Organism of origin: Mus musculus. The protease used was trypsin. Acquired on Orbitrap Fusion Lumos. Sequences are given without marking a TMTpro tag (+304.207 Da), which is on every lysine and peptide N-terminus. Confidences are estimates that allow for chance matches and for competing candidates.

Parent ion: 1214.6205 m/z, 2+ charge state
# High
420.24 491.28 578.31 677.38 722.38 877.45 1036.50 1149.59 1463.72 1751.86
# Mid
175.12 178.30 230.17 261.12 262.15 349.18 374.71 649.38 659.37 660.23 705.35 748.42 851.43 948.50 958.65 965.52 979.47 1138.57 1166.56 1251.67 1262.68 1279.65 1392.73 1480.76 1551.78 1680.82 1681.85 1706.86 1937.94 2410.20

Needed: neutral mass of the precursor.
The value is 2427.226 Da, the product of (m/z − 1.00728) and 2.

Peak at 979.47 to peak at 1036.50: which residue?
The peaks are 57.03 apart, matching glycine (G) with residue mass 57.02.

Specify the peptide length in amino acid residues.
Number of residues: 19.

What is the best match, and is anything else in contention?
1) DASVAEAW[+31.9898]LLGQEPYLSSR (good)

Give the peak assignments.
175.12 y1, 261.12 internal PY, 262.15 y2, 349.18 y3, 420.24 b1, 491.28 b2, 578.31 b3, 649.38 a4, 659.37 b4-H2O, 677.38 b4, 705.35 y6-NH3, 722.38 y6, 748.42 b5, 851.43 y7, 877.45 b6, 948.50 b7, 979.47 y8, 1036.50 y9, 1138.57 a8, 1149.59 y10, 1166.56 b8, 1262.68 y11, 1279.65 b9, 1392.73 b10, 1463.72 y12-NH3, 1480.76 y12, 1551.78 y13, 1680.82 y14, 1706.86 b13, 1751.86 y15, 1937.94 y17

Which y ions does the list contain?
y1, y2, y3, y6, y7, y8, y9, y10, y11, y12, y13, y14, y15 and y17.

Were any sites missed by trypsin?
No missed cleavages.